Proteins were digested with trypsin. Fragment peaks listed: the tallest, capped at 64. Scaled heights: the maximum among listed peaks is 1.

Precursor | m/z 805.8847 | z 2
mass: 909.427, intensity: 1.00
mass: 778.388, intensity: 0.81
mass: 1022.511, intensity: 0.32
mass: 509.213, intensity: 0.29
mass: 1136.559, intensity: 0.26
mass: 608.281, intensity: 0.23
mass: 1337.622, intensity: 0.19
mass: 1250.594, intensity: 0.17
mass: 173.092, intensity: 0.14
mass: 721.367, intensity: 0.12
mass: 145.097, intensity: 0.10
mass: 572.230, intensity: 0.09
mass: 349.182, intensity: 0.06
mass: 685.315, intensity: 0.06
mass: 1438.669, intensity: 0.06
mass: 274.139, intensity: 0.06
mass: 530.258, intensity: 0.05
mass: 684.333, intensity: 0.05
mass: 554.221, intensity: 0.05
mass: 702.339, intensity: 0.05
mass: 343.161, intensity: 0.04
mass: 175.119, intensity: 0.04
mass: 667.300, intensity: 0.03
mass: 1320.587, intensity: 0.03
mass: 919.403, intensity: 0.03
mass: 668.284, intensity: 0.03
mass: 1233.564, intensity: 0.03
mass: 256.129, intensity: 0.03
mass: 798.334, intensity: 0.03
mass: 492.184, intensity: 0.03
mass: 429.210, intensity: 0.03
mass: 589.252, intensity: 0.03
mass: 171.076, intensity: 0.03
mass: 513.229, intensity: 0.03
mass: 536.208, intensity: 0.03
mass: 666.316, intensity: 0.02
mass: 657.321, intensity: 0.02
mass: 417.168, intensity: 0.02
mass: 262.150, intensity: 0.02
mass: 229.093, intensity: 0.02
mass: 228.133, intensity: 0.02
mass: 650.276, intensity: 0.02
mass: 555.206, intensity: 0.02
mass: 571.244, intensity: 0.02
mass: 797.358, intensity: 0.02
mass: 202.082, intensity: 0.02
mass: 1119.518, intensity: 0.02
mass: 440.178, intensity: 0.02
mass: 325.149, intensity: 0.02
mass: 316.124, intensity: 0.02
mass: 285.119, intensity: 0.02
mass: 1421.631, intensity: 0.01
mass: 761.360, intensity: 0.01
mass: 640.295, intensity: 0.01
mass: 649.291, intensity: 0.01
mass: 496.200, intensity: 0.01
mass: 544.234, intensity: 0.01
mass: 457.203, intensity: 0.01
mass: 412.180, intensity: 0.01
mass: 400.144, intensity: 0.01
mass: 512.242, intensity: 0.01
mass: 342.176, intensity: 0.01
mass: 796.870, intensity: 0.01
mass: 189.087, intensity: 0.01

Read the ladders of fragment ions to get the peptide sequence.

The neutral mass of the precursor (m/z 805.8847, 2+) is 1609.755 Da.

y ladder as read from the C-terminus, with water plus a proton (19.018) as the base:
y1 175.119: +156.101 = R
y2 262.150: +87.031 = S
y3 349.182: +87.032 = S
y4 509.213: +160.031 = C(+57.02)
y5 608.281: +99.068 = V
y6 721.367: +113.086 = L/I
y7 778.388: +57.021 = G
y8 909.427: +131.039 = M
y9 1022.511: +113.084 = L/I
y10 1136.559: +114.048 = N
y11 1250.594: +114.035 = N
y12 1337.622: +87.028 = S
y13 1438.669: +101.047 = T
Delta (MH+ - last y): 172.09 = a gap consistent with A + T

Take a proton (1.007) as the start and read the b series from the N-terminus:
b2 173.092: +172.085 = a gap consistent with A + T
b3 274.139: +101.047 = T
b(n) 589.252: +315.113 = a gap consistent with E + W
b(n) 702.339: +113.087 = L/I

Partial sequence: [172.085 Da]TSNNLMGLVC(+57.02)SSR. Any L could be I.

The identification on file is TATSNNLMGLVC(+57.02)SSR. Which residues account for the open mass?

TA accounts for the 172.085 gap (calc. 172.085).
Calculated mass 1609.755 Da; observed 1609.755 Da.

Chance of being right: 99%
Marked peaks: 145.10 a2 | 171.08 int. TS-H2O | 173.09 b2 | 175.12 y1 | 189.09 int. TS | 202.08 int. SN | 228.13 int. NL | 229.09 int. NN | 256.13 b3-H2O | 262.15 y2 | 274.14 b3 | 316.12 int. SNN | 342.18 int. NNL | 343.16 b4-H2O | 349.18 y3 | 429.21 int. SNNL | 457.20 b5-H2O | 492.18 y4-NH3 | 509.21 y4 | 571.24 b6-H2O | 572.23 b6-NH3 | 589.25 b6 | 608.28 y5 | 684.33 b7-H2O | 685.32 b7-NH3 | 702.34 b7 | 721.37 y6 | 761.36 y7-NH3 | 778.39 y7 | 796.87 prec-H2O++ | 909.43 y8 | 1022.51 y9 | 1119.52 y10-NH3 | 1136.56 y10 | 1233.56 y11-NH3 | 1250.59 y11 | 1337.62 y12 | 1438.67 y13